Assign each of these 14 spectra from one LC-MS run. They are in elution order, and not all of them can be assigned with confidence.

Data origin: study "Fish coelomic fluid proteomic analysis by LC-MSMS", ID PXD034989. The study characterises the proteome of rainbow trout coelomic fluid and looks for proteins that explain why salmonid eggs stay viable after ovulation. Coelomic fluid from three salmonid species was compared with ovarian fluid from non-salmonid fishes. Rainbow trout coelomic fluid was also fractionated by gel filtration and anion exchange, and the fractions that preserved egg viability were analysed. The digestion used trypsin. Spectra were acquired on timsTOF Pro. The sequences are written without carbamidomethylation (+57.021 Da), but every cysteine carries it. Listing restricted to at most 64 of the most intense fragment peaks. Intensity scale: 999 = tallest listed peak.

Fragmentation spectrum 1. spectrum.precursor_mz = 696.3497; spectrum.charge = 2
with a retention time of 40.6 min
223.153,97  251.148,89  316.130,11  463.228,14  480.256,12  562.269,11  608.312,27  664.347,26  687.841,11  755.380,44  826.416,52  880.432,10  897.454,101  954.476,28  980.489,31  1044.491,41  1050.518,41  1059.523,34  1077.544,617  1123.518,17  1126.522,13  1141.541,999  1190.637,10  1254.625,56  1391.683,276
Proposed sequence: HIPM[+15.9949]AAFQTGFR, 99%
Modified residues: oxidation on M4
Molecular formula: C63H94N18O16S
Mass error: +2.3 ppm
Fragment matches: 223.153 [a2+]; 251.148 [b2+]; 316.130 [internal PM[+15.9949]A]; 463.228 [y4-NH3+]; 480.256 [y4+]; 562.269 [y10-H2O++]; 608.312 [y5+]; 664.347 [p-CH4SO++]; 755.380 [y6+]; 826.416 [y7+]; 880.432 [y8-NH3+]; 897.454 [y8+]; 980.489 [y9-CH4SO+]; 1044.491 [y9+]; 1077.544 [y10-CH4SO+]; 1141.541 [y10+]; 1254.625 [y11+]; 1391.683 [p+]

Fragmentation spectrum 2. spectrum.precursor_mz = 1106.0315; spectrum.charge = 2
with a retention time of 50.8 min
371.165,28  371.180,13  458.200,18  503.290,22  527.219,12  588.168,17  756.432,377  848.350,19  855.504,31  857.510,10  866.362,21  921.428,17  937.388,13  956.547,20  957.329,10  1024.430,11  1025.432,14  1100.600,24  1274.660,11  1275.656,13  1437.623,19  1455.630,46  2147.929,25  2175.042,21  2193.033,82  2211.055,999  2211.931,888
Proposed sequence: NQQSSSSFASSGSTVPGVTGGLR, 90%
Modified residues: none
Molecular formula: C90H147N29O36
Mass error: -3.6 ppm
Fragment matches: 371.165 [b3+]; 458.200 [b4+]; 503.290 [y5+]; 527.219 [b5-H2O+]; 756.432 [y8+]; 848.350 [b8-H2O+]; 855.504 [y9+]; 866.362 [b8+]; 937.388 [b9+]; 956.547 [y10+]; 1024.430 [b10+]; 1100.600 [y12+]; 1274.660 [y14+]; 1275.656 [y14+ 13C]; 1437.623 [b15-H2O+]; 1455.630 [b15+]; 2211.055 [p+]

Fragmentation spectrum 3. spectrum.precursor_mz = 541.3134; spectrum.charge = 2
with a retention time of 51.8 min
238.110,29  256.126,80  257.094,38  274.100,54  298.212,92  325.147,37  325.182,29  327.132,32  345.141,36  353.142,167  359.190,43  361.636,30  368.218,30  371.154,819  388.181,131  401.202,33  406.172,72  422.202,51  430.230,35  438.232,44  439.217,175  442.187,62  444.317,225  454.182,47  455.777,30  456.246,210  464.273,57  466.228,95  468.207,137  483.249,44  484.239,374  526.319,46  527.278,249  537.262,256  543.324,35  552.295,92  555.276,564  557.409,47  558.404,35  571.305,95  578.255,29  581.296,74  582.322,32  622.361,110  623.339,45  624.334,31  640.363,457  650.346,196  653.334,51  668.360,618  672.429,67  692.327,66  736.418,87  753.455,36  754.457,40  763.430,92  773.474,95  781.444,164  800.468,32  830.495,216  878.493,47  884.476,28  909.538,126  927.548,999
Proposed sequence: GPPGTDIALLK, 99%
Modified residues: none
Molecular formula: C49H84N12O15
Mass error: -5.2 ppm
Fragment matches: 256.126 [internal PGT]; 274.100 [internal GTD]; 298.212 [internal IAL]; 371.154 [internal PGTD]; 401.202 [internal TDIA]; 444.317 [y4+]; 464.273 [y9++]; 468.207 [internal PPGTD]; 484.239 [internal PGTDI]; 555.276 [internal PGTDIA]; 672.429 [y6+]; 773.474 [y7+]; 830.495 [y8+]; 909.538 [y9-H2O+]; 927.548 [y9+]

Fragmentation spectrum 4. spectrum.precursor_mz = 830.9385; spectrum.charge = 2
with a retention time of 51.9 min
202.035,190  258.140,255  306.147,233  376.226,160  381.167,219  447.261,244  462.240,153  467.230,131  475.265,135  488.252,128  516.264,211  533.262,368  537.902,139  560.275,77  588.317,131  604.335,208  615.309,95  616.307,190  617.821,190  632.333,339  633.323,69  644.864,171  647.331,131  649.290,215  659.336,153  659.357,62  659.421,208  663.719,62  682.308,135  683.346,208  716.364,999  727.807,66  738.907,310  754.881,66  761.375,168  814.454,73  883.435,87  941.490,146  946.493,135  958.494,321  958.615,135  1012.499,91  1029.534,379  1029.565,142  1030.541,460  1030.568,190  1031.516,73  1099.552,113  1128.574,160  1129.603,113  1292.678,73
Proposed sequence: NAALYVAEIGANQAQK, 90%
Modified residues: none
Molecular formula: C72H117N21O24
Mass error: +2.7 ppm
Fragment matches: 258.140 [y2-NH3+]; 376.226 [internal LYV]; 447.261 [internal ALYV]; 533.262 [b5+]; 588.317 [y5+]; 615.309 [b6-NH3+]; 632.333 [b6+]; 659.357 [y6+]; 716.364 [y7+]; 958.494 [y9+]; 1012.499 [y10-NH3+]; 1029.534 [y10+]; 1030.541 [y10+ 13C]

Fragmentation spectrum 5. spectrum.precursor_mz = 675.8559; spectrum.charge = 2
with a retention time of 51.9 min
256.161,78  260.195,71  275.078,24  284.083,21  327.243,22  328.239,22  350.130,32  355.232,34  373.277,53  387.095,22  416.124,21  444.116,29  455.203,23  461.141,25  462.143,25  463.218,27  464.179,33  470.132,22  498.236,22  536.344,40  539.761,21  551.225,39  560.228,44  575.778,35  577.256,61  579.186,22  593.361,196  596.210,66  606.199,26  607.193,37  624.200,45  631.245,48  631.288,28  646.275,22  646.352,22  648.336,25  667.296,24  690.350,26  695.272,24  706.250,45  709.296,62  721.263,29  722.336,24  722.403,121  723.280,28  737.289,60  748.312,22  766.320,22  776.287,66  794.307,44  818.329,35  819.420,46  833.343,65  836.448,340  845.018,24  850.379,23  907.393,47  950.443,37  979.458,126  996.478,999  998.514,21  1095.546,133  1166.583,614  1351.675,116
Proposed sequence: AIAVCNEGYILK, 99%
Modified residues: only the fixed ones
Molecular formula: C60H99N15O18S
Mass error: -3.0 ppm
Fragment matches: 256.161 [b3+]; 260.195 [y2+]; 275.078 [internal CN]; 350.130 [internal EGY]; 355.232 [b4+]; 373.277 [y3+]; 461.141 [internal CNEG]; 463.218 [internal EGYI]; 536.344 [y4+]; 539.761 [y9-NH3++]; 593.361 [y5+]; 722.403 [y6+]; 819.420 [y7-NH3+]; 836.448 [y7+]; 979.458 [y8-NH3+]; 996.478 [y8+]; 1095.546 [y9+]; 1166.583 [y10+]

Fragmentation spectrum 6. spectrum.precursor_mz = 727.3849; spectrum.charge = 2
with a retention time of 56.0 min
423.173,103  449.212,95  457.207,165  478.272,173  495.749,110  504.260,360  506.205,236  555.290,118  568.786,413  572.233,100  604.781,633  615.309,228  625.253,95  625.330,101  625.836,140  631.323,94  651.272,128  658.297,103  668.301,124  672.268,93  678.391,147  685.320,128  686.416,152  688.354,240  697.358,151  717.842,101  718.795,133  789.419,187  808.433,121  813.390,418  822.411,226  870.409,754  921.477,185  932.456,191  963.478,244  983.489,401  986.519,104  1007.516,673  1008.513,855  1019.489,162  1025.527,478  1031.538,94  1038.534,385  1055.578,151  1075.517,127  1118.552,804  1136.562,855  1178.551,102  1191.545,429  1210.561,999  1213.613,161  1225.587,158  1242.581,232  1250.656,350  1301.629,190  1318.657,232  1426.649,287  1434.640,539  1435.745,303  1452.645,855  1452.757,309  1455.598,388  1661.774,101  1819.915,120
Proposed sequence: VGLAHLSENSQISV, 90%
Modified residues: none
Molecular formula: C62H104N18O22
Mass error: -1.4 ppm
Fragment matches: 478.272 [b5+]; 495.749 [b10-H2O++]; 568.786 [b11++]; 625.330 [b12++]; 625.836 [b12++ 13C]; 678.391 [b7+]; 789.419 [b8-H2O+]; 921.477 [b9+]; 1008.513 [b10+]; 1118.552 [b11-H2O+]; 1136.562 [b11+]; 1318.657 [b13-H2O+]

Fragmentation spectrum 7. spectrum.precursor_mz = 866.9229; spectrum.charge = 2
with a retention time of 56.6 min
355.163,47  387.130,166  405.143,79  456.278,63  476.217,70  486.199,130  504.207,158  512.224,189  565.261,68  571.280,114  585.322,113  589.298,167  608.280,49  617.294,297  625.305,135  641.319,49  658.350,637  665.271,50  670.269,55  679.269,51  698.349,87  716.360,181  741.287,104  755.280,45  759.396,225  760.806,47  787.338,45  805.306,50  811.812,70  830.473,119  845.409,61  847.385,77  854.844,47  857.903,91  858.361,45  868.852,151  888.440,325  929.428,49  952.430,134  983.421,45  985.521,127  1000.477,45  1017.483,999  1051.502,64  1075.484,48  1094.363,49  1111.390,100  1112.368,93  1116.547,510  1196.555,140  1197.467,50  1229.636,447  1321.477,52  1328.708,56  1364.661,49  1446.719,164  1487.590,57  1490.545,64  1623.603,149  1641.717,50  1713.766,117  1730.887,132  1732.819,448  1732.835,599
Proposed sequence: MEGSVLVEETPGESLR, 90%
Modified residues: none
Molecular formula: C72H121N19O28S
Mass error: -2.1 ppm
Fragment matches: 387.130 [b4-H2O+]; 405.143 [b4+]; 476.217 [a5+]; 486.199 [b5-H2O+]; 504.207 [b5+]; 589.298 [a6+]; 617.294 [b6+]; 641.319 [y6-NH3+]; 658.350 [y6+]; 698.349 [b7-H2O+]; 716.360 [b7+]; 759.396 [y7+]; 845.409 [b8+]; 888.440 [y8+]; 1017.483 [y9+]; 1075.484 [b10+]; 1116.547 [y10+]; 1229.636 [y11+]; 1328.708 [y12+]; 1732.835 [p+]

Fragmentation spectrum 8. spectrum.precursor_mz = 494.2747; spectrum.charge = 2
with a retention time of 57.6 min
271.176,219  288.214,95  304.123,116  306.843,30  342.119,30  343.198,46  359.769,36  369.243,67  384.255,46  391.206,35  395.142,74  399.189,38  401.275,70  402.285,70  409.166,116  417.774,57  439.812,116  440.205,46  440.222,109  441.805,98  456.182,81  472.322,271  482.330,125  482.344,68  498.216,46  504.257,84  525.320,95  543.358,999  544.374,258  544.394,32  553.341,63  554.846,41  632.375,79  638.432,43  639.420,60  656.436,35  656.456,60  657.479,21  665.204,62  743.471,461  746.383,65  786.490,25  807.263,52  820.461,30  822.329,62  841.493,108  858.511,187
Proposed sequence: EDSLAALIR, 99%
Modified residues: none
Molecular formula: C42H74N12O15
Mass error: -4.9 ppm
Fragment matches: 271.176 [y2-NH3+]; 343.198 [internal SLAA]; 384.255 [y3-NH3+]; 472.322 [y4+]; 498.216 [b5-H2O+]; 543.358 [y5+]; 639.420 [y6-NH3+]; 656.436 [y6+]; 743.471 [y7+]; 858.511 [y8+]

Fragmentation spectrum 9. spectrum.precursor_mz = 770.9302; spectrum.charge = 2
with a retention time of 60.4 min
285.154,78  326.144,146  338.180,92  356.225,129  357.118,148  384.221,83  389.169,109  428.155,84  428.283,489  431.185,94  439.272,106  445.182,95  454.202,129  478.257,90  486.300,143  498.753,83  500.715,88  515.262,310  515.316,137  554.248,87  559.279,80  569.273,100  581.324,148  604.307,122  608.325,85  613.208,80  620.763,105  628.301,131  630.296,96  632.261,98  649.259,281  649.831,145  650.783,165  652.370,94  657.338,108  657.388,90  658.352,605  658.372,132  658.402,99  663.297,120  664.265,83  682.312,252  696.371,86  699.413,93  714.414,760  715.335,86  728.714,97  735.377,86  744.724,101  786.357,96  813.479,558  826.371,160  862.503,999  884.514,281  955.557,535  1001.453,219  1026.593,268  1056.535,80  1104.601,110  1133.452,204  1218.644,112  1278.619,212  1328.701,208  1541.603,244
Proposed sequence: VIGNMAAAVGAASPALK, 99%
Modified residues: none
Molecular formula: C67H117N19O20S
Mass error: +1.0 ppm
Fragment matches: 285.154 [internal IGN]; 356.225 [a4+]; 384.221 [b4+]; 428.283 [y4+]; 515.262 [b5+]; 515.316 [y5+]; 569.273 [b6-NH3+]; 657.338 [b7+]; 657.388 [y7+]; 714.414 [y8+]; 813.479 [y9+]; 884.514 [y10+]; 955.557 [y11+]; 1026.593 [y12+]; 1328.701 [y15+]

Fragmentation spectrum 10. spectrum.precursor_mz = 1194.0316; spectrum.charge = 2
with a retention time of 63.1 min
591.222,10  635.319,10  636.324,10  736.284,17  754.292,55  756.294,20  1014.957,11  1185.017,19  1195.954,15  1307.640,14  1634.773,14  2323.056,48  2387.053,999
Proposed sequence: M[+15.9949]GTAMM[+15.9949]VPTEGGDLDLTCTNLK, 30% or M[+15.9949]GTAM[+15.9949]MVPTEGGDLDLTCTNLK, 20% or MGTAM[+15.9949]M[+15.9949]VPTEGGDLDLTCTNLK, 10%
Localization is not certain.
Fragment matches under the best match: 591.222 [b6-CH4SO+]; 635.319 [y5+]; 736.284 [b7-H2O+]; 754.292 [b7+]; 1185.017 [p-H2O++]; 2387.053 [p+]

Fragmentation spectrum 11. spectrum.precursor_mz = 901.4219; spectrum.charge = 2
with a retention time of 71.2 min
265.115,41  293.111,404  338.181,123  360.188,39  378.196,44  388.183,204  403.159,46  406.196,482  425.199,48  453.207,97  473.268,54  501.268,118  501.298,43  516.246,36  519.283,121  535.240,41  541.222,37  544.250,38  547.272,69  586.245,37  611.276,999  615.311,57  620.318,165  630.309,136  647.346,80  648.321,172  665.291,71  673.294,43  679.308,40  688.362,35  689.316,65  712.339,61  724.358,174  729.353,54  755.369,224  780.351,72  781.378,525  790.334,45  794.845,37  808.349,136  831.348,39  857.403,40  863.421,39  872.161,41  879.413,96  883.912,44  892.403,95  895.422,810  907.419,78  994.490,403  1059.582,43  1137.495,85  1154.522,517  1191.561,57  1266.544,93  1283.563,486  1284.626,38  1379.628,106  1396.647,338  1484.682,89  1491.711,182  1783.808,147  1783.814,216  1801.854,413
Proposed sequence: EYLLECVNGIGTDYR, 99%
Modified residues: only the fixed ones
Molecular formula: C78H120N20O27S
Mass error: -3.3 ppm
Fragment matches: 265.115 [a2+]; 293.111 [b2+]; 338.181 [y2+]; 388.183 [b3-H2O+]; 406.196 [b3+]; 453.207 [y3+]; 501.268 [b4-H2O+]; 516.246 [internal LLEC]; 519.283 [b4+]; 611.276 [y5+]; 630.309 [b5-H2O+]; 648.321 [b5+]; 724.358 [y6+]; 755.369 [y13++]; 780.351 [a6+]; 781.378 [y7+]; 790.334 [b6-H2O+]; 808.349 [b6+]; 895.422 [y8+]; 907.419 [b7+]; 994.490 [y9+]; 1137.495 [y10-NH3+]; 1154.522 [y10+]; 1191.561 [b10+]; 1266.544 [y11-NH3+]; 1283.563 [y11+]; 1379.628 [y12-NH3+]; 1396.647 [y12+]; 1491.711 [y13-H2O+]

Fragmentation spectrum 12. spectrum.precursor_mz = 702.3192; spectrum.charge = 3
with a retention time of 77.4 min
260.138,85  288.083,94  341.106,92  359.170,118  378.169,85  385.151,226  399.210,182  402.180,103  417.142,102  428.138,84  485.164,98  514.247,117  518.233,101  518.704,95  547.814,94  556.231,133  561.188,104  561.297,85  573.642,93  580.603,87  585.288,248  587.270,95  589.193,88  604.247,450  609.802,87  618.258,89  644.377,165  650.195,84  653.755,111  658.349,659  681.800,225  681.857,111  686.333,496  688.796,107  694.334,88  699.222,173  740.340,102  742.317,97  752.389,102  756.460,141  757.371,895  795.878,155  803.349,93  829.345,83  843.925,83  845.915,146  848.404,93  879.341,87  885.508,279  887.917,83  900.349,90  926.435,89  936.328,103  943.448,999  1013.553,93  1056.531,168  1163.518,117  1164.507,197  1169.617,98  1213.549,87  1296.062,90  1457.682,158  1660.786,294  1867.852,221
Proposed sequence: DSQNGFDDGIIWATWHSR, 99%
Modified residues: none
Molecular formula: C93H129N27O30
Mass error: -1.9 ppm
Fragment matches: 288.083 [internal DDG]; 359.170 [internal WAT]; 399.210 [y3+]; 428.138 [b4-NH3+]; 485.164 [b5-NH3+]; 585.288 [y4+]; 686.333 [y5+]; 740.340 [y6-NH3+]; 757.371 [y6+]; 887.917 [y15++]; 926.435 [y7-NH3+]; 936.328 [b9+]; 943.448 [y7+]; 1056.531 [y8+]; 1169.617 [y9+]; 1660.786 [y14+]

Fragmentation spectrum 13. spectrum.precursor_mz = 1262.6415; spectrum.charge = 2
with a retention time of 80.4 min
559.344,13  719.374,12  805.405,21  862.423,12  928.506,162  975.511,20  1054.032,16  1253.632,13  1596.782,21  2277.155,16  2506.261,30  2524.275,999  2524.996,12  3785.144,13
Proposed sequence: FTGILGESGISYEEIPGSQTPTLK, 60%
Fragment matches: 559.344 [y5+]; 805.405 [b8+]; 862.423 [b9+]; 928.506 [y9+]; 975.511 [b10+]; 1253.632 [p-H2O++]; 1596.782 [b15+]; 2524.275 [p+]

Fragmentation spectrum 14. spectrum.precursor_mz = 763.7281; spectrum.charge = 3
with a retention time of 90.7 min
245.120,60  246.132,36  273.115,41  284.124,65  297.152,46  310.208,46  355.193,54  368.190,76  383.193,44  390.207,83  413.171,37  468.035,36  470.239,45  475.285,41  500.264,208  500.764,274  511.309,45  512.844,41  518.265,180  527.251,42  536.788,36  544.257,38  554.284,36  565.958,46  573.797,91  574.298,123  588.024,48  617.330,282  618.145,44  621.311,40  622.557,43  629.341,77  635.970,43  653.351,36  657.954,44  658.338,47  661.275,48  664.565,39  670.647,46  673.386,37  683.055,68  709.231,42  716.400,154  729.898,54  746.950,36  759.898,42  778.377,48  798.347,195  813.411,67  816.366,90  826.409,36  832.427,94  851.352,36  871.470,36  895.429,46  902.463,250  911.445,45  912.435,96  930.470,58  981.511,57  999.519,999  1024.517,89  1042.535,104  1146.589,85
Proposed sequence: GNTLSEDVLLTFPADVVQGSAR, 90%
Modified residues: none
Molecular formula: C99H161N27O35
Mass error: -1.0 ppm
Fragment matches: 245.120 [a3+]; 273.115 [b3+]; 284.124 [internal PAD]; 368.190 [b4-H2O+]; 383.193 [internal PADV]; 390.207 [y4+]; 475.285 [internal LLTF]; 500.264 [y10++]; 518.265 [y5+]; 573.797 [y11++]; 574.298 [y11++ 13C]; 617.330 [y6+]; 716.400 [y7+]; 798.347 [b8-H2O+]; 813.411 [y8-H2O+]; 816.366 [b8+]; 902.463 [y9+]; 911.445 [b9-H2O+]; 912.435 [b9-NH3+]; 981.511 [y10-H2O+]; 999.519 [y10+]; 1024.517 [b10-H2O+]; 1042.535 [b10+]; 1146.589 [y11+]